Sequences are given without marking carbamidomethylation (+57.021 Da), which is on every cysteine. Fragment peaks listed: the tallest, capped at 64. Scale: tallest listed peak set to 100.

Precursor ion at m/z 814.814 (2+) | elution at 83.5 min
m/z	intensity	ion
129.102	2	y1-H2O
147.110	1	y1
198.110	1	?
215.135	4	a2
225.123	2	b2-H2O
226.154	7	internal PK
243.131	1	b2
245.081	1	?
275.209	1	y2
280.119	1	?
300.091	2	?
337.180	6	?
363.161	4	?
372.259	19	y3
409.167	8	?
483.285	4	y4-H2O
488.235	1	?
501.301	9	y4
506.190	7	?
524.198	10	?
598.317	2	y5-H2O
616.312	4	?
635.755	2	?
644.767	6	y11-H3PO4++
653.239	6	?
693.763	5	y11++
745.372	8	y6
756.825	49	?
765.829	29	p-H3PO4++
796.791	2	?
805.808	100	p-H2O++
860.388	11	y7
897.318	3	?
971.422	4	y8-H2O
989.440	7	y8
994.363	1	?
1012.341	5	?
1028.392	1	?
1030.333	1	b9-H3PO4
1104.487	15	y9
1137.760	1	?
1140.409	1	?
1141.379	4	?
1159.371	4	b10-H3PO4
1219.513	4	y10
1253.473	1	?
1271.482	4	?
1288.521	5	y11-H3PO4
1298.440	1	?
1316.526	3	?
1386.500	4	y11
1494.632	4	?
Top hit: EIS(ph)DDEDEDEPKK
Certainty: 99%
Alternatives: none
Molecular formula: C62H98N15O34P; Calculated mass: 1627.6138 Da; Matched intensity: 65%; Precursor neutral mass: 1627.613 Da; Order taken from the database: E1-I2, E8-D9

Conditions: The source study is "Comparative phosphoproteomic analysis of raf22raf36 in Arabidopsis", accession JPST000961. Species of origin: Arabidopsis thaliana. The study examines how the Raf-like kinases Raf36 and Raf22, which act downstream of SnRK2 kinases, shape abscisic acid (ABA) signalling in Arabidopsis. Phosphoproteomes of wild-type and raf22raf36-1 double mutant plants were compared to find proteins phosphorylated downstream of these kinases. The digestion used trypsin. Analysis was carried out on TripleTOF 5600.